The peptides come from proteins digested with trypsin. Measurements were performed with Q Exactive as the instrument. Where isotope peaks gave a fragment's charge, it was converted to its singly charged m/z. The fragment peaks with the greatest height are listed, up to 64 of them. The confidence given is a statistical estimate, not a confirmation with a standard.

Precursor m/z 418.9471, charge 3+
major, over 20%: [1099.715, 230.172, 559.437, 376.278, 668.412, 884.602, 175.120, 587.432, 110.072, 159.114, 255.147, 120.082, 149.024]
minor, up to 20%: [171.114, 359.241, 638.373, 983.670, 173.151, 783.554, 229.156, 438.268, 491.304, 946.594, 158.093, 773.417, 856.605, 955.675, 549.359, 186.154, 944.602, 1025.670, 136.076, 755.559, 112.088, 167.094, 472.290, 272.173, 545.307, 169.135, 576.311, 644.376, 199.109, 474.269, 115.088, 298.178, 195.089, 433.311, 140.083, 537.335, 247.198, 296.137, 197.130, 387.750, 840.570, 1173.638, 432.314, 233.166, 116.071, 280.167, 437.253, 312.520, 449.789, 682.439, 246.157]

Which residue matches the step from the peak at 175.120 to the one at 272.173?
A residue mass of 97.053, that of proline (P), matches the observed gap of 97.053.

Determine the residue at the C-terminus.
Arginine (R)

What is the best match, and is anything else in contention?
{"[+229.1629]-K[+229.1629]PVTVPR": "98%"}

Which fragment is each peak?
175.120 y(1) | 272.173 y(2) | 472.290 y(4) | 668.412 y(6) | 587.432 b(1) | 783.554 b(3) | 884.602 b(4) | 983.670 b(5) | 158.093 y(1)-NH3 | 255.147 y(2)-NH3 | 559.437 a(1) | 755.559 a(3) | 856.605 a(4) | 955.675 a(5) | 280.167 int(PVT-H2O) | 298.178 int(PVT) | 112.088 R-NH3 immonium | 230.172 whole tag

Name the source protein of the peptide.
DUF3426 domain-containing protein (H16_A3174, Q0K6X2), residues 336 to 342.

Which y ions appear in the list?
y1, y2, y4 and y6.

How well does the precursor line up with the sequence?
Theory gives m/z 418.9481; the error is then -2.4 ppm.

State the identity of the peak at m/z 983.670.
m/z 983.670: b(5), the first 5 residues (KPVTV), charge 1+.